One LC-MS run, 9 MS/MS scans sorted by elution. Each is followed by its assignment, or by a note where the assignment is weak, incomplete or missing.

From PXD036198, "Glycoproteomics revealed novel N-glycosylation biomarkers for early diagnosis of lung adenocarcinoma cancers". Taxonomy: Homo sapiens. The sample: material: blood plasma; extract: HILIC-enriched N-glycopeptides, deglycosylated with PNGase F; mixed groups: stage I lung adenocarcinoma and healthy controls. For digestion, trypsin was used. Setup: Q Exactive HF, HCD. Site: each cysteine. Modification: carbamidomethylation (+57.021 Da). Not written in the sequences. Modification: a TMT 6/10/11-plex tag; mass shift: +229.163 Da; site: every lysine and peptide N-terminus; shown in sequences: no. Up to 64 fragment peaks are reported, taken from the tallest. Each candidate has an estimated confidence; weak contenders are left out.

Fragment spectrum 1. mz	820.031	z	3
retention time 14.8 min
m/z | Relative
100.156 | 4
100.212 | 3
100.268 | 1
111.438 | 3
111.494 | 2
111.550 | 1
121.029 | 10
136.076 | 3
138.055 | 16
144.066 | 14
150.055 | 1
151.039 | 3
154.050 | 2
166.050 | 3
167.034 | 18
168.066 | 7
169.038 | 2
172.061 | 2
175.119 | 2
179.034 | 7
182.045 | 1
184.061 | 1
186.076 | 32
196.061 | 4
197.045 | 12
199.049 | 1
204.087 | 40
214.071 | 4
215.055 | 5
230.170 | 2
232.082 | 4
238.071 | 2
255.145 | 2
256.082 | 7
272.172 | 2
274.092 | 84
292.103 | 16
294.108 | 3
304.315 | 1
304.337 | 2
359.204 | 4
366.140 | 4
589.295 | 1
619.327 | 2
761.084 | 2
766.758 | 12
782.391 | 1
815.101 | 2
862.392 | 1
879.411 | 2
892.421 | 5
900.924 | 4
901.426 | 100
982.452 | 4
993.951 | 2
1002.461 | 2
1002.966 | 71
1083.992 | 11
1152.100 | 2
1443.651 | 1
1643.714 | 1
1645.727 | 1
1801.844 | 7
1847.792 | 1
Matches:
1) GGSTSYGTGSETESPR with O-linked sugar of composition HexNAc1Hex1NeuAc1 (+656.228 Da); the site is not settled (confidence 90%)
Peak assignments:
m/z 175.12: y1
m/z 272.17: y2
m/z 359.20: y3
m/z 589.30: y5
m/z 862.39: y8
m/z 619.33: b5
m/z 782.39: b6
m/z 1443.65: b13
m/z 255.15: y2-NH3
m/z 138.06: HexNAc fragment oxonium
m/z 144.07: HexNAc fragment oxonium
m/z 168.07: HexNAc-2H2O oxonium
m/z 186.08: HexNAc-H2O oxonium
m/z 204.09: HexNAc oxonium
m/z 274.09: NeuAc-H2O oxonium
m/z 292.10: NeuAc oxonium
m/z 366.14: HexHexNAc oxonium
m/z 901.43: Y0(2+)
m/z 1002.97: Y1(2+)
m/z 1801.84: Y0
m/z 136.08: immonium Y
m/z 230.17: intact tag

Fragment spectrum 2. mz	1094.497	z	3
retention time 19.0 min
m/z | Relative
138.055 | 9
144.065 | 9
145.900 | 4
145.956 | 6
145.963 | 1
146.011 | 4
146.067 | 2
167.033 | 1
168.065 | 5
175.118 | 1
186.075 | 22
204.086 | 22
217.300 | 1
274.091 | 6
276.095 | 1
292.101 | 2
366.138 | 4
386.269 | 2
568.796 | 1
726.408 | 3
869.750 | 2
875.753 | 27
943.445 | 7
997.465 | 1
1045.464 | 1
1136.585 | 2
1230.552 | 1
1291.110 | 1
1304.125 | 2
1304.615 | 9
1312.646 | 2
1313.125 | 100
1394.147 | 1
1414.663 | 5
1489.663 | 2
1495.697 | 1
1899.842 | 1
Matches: no reliable match

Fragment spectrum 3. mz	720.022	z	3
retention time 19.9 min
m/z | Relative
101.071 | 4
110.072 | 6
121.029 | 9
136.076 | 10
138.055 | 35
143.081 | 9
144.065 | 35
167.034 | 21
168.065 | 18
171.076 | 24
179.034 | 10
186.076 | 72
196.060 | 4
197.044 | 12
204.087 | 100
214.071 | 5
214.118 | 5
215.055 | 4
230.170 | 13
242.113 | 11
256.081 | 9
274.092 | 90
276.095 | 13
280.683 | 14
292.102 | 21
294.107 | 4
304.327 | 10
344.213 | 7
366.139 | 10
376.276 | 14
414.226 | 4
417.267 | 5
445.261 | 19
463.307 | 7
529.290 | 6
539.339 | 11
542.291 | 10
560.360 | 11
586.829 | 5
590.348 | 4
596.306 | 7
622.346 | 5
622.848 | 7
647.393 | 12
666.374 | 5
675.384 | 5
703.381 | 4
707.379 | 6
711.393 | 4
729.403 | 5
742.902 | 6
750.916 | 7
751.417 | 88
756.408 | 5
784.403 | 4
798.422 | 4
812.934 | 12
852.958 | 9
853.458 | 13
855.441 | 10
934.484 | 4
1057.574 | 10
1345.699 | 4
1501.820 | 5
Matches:
1) NTPPTDSPSK and O-linked sugar of composition HexNAc1Hex1NeuAc1 (+656.228 Da), position not fixed by the fragments (confidence 90%)
Peak assignments:
m/z 376.28: y1
m/z 463.31: y2
m/z 560.36: y3
m/z 280.68: y3(2+)
m/z 647.39: y4
m/z 1057.57: y8
m/z 529.29: y8(2+)
m/z 344.21: b1
m/z 445.26: b2
m/z 855.44: b6
m/z 417.27: a2
m/z 138.06: HexNAc fragment oxonium
m/z 144.07: HexNAc fragment oxonium
m/z 168.07: HexNAc-2H2O oxonium
m/z 186.08: HexNAc-H2O oxonium
m/z 204.09: HexNAc oxonium
m/z 274.09: NeuAc-H2O oxonium
m/z 292.10: NeuAc oxonium
m/z 366.14: HexHexNAc oxonium
m/z 751.42: Y0(2+)
m/z 852.96: Y1(2+)
m/z 1501.82: Y0
m/z 230.17: intact tag
m/z 853.46: Y1(2+) isotope

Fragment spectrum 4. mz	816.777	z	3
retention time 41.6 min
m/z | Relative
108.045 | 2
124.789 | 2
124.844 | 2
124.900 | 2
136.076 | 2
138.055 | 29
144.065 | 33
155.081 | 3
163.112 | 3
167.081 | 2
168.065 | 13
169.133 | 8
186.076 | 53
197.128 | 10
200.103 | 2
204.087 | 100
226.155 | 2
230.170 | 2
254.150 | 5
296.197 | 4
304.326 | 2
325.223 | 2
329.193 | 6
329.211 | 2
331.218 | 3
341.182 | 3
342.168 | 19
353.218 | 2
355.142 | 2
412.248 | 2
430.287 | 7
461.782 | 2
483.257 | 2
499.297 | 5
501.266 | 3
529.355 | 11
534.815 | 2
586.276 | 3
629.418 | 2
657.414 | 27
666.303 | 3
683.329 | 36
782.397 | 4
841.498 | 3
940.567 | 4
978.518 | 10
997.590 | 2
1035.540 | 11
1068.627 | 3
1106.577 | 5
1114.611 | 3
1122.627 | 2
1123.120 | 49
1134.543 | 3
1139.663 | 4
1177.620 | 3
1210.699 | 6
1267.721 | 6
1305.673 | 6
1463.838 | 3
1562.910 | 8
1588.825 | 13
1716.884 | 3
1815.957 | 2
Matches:
1) TVVQPSVGAAAGPVVPPCPGR + O-linked sugar of composition HexNAc1 (+203.079 Da) (site open) (confidence 90%)
Peak assignments:
m/z 329.19: y3
m/z 586.28: y5
m/z 683.33: y6
m/z 342.17: y6(2+)
m/z 782.40: y7
m/z 978.52: y9
m/z 1035.54: y10
m/z 1106.58: y11
m/z 1177.62: y12
m/z 1305.67: y14
m/z 1588.83: y17
m/z 1716.88: y18
m/z 1815.96: y19
m/z 331.22: b1
m/z 430.29: b2
m/z 529.36: b3
m/z 657.41: b4
m/z 841.50: b6
m/z 940.57: b7
m/z 997.59: b8
m/z 1068.63: b9
m/z 1139.66: b10
m/z 1210.70: b11
m/z 1267.72: b12
m/z 1463.84: b14
m/z 1562.91: b15
m/z 666.30: y6-NH3
m/z 1122.63: b10-NH3
m/z 629.42: a4
m/z 138.06: HexNAc fragment oxonium
m/z 144.07: HexNAc fragment oxonium
m/z 168.07: HexNAc-2H2O oxonium
m/z 186.08: HexNAc-H2O oxonium
m/z 204.09: HexNAc oxonium
m/z 1123.12: Y0(2+)
m/z 155.08: int GP
m/z 169.13: int PV-CO
m/z 197.13: int PV
m/z 200.10: int GAA
m/z 254.15: int GPV
m/z 296.20: int PVV
m/z 341.18: int PSVG
m/z 353.22: int GPVV
m/z 355.14: int PPC
m/z 483.26: int PSVGAA
m/z 230.17: intact tag

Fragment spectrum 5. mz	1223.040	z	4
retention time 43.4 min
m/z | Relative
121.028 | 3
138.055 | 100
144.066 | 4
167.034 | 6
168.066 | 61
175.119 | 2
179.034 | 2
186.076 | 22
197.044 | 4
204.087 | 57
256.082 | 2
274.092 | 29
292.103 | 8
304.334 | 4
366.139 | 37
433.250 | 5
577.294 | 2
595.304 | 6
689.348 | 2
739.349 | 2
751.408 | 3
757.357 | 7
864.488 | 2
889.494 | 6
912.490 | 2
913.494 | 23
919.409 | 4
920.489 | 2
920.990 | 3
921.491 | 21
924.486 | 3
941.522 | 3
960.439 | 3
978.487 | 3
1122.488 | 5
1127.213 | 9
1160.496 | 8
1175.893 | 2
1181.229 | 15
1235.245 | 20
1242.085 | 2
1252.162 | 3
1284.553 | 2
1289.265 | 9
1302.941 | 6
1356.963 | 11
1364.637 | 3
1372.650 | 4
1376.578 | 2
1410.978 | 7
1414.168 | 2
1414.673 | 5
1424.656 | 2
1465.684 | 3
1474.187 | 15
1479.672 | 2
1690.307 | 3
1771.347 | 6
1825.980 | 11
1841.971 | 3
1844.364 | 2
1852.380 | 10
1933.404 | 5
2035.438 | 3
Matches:
1) QQQHLFGSNVTDCSGNFCLFR plus an N-glycan near 2143 Da; its composition is open, taking the precursor as the M+2 isotope peak (confidence 90%)
Peak assignments:
m/z 175.12: y1
m/z 595.30: y4
m/z 1160.50: y9
m/z 1376.58: y11
m/z 751.41: b4
m/z 864.49: b5
m/z 577.29: y4-H2O
m/z 138.06: HexNAc fragment oxonium
m/z 144.07: HexNAc fragment oxonium
m/z 168.07: HexNAc-2H2O oxonium
m/z 186.08: HexNAc-H2O oxonium
m/z 204.09: HexNAc oxonium
m/z 366.14: HexHexNAc oxonium
m/z 1372.65: Y0(2+)
m/z 1474.19: Y1(2+)

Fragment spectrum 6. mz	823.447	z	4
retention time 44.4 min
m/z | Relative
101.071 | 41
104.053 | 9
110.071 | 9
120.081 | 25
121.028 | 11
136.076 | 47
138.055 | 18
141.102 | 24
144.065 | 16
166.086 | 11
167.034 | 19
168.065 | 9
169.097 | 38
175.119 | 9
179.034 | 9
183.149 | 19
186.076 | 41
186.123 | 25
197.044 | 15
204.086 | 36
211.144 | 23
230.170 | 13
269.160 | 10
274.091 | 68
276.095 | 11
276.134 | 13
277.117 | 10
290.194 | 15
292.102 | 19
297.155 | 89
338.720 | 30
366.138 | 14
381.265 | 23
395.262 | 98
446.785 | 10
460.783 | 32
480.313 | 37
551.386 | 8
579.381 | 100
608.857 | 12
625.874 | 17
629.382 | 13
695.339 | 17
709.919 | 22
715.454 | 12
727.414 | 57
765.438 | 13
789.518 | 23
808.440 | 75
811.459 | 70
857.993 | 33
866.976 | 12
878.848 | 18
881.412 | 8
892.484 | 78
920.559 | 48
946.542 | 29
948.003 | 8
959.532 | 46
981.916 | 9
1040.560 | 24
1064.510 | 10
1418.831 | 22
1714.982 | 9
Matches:
1) LHVPLMPAQPAPPKPQPTTR with O-linked sugar of composition HexNAc1Hex1NeuAc1 (+656.228 Da); the site is not settled (confidence 90%)
Peak assignments:
m/z 175.12: y1
m/z 625.87: y9(2+)
m/z 1418.83: y11
m/z 709.92: y11(2+)
m/z 1714.98: y14
m/z 857.99: y14(2+)
m/z 480.31: b2
m/z 579.38: b3
m/z 290.19: b3(2+)
m/z 338.72: b4(2+)
m/z 789.52: b5
m/z 395.26: b5(2+)
m/z 920.56: b6
m/z 460.78: b6(2+)
m/z 608.86: b9(2+)
m/z 765.44: y12-NH3(2+)
m/z 551.39: a3
m/z 138.06: HexNAc fragment oxonium
m/z 144.07: HexNAc fragment oxonium
m/z 168.07: HexNAc-2H2O oxonium
m/z 186.08: HexNAc-H2O oxonium
m/z 204.09: HexNAc oxonium
m/z 274.09: NeuAc-H2O oxonium
m/z 292.10: NeuAc oxonium
m/z 366.14: HexHexNAc oxonium
m/z 878.85: Y0(3+)
m/z 946.54: Y1(3+)
m/z 141.10: int PA-CO
m/z 169.10: int PA
m/z 183.15: int PL-CO
m/z 211.14: int PL
m/z 297.16: int PAQ
m/z 101.07: immonium Q
m/z 104.05: immonium M
m/z 110.07: immonium H
m/z 230.17: intact tag

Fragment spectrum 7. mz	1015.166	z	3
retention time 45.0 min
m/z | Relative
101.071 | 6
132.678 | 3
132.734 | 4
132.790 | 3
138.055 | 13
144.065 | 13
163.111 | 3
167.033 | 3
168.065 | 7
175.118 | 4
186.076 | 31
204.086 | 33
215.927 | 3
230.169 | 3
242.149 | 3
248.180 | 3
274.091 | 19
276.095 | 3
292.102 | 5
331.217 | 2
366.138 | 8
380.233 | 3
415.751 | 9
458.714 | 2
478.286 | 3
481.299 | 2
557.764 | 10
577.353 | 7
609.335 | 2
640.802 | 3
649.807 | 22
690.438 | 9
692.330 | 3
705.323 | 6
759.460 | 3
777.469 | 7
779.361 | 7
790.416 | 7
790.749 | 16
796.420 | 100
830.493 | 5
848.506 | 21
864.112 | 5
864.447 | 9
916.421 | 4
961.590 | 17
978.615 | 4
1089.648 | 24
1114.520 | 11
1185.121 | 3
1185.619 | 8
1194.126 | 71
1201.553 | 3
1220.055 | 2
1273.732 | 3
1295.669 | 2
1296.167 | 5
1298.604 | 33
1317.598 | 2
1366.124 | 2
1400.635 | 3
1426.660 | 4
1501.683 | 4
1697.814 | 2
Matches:
1) TFVLSALQPSPTHSSSNTQR with O-linked sugar of composition HexNAc1Hex1NeuAc1 (+656.228 Da) (unlocalised) (confidence 90%)
Peak assignments:
m/z 175.12: y1
m/z 692.33: y6
m/z 779.36: y7
m/z 916.42: y8
m/z 458.71: y8(2+)
m/z 1114.52: y10
m/z 557.76: y10(2+)
m/z 1201.55: y11
m/z 1298.60: y12
m/z 649.81: y12(2+)
m/z 1426.66: y13
m/z 1697.81: y16
m/z 331.22: b1
m/z 478.29: b2
m/z 577.35: b3
m/z 690.44: b4
m/z 777.47: b5
m/z 848.51: b6
m/z 961.59: b7
m/z 1089.65: b8
m/z 1273.73: b10
m/z 640.80: y12-H2O(2+)
m/z 705.32: y13-NH3(2+)
m/z 759.46: b5-H2O
m/z 830.49: b6-H2O
m/z 138.06: HexNAc fragment oxonium
m/z 144.07: HexNAc fragment oxonium
m/z 168.07: HexNAc-2H2O oxonium
m/z 186.08: HexNAc-H2O oxonium
m/z 204.09: HexNAc oxonium
m/z 274.09: NeuAc-H2O oxonium
m/z 292.10: NeuAc oxonium
m/z 366.14: HexHexNAc oxonium
m/z 796.42: Y0(3+)
m/z 864.11: Y1(3+)
m/z 1194.13: Y0(2+)
m/z 1295.67: Y1(2+)
m/z 242.15: int LQ
m/z 101.07: immonium Q
m/z 230.17: intact tag
m/z 864.45: Y1(3+) isotope
m/z 1296.17: Y1(2+) isotope

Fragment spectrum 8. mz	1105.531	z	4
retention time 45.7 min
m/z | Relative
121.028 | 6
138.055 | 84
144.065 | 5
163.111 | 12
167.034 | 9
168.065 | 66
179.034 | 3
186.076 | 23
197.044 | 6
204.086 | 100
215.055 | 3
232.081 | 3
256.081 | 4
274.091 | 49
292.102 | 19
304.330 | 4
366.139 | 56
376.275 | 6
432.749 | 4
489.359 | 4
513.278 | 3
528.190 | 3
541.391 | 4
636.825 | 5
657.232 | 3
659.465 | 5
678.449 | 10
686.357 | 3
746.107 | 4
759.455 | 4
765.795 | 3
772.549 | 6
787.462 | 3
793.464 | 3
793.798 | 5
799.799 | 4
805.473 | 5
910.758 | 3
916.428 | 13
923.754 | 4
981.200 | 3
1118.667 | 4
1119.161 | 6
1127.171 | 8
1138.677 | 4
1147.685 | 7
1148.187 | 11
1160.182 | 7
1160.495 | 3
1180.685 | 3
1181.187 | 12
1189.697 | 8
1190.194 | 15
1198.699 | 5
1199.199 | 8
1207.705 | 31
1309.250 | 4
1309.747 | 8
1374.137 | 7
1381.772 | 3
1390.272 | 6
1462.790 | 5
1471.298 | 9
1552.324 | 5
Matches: unassigned

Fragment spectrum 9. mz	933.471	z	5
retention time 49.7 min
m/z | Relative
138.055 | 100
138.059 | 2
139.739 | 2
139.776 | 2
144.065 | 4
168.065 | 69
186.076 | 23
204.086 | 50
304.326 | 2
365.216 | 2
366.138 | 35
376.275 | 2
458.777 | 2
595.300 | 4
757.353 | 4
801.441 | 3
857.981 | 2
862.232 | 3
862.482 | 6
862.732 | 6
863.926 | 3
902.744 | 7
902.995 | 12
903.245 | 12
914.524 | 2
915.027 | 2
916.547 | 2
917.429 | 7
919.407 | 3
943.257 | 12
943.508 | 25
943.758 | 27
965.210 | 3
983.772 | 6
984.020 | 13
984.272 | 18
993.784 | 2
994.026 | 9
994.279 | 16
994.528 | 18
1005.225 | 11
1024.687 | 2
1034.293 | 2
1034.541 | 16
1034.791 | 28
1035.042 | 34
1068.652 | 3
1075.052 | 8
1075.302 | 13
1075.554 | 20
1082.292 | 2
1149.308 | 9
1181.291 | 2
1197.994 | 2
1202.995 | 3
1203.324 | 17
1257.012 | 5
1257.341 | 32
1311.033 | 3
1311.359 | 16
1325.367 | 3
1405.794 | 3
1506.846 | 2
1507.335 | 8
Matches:
1) VDKDLQSLEDILHQVENK with an N-glycan of about 1851 Da, composition not settled, taking the precursor as the M+2 isotope peak (confidence 90%)
Peak assignments:
m/z 376.28: y1
m/z 916.55: b4
m/z 458.78: b4(2+)
m/z 801.44: b10(2+)
m/z 857.98: b11(2+)
m/z 914.52: b12(2+)
m/z 138.06: HexNAc fragment oxonium
m/z 144.07: HexNAc fragment oxonium
m/z 168.07: HexNAc-2H2O oxonium
m/z 186.08: HexNAc-H2O oxonium
m/z 204.09: HexNAc oxonium
m/z 366.14: HexHexNAc oxonium
m/z 1005.23: Y1(3+)
m/z 1405.79: Y0(2+)
m/z 1507.34: Y1(2+)
m/z 915.03: b12(2+) isotope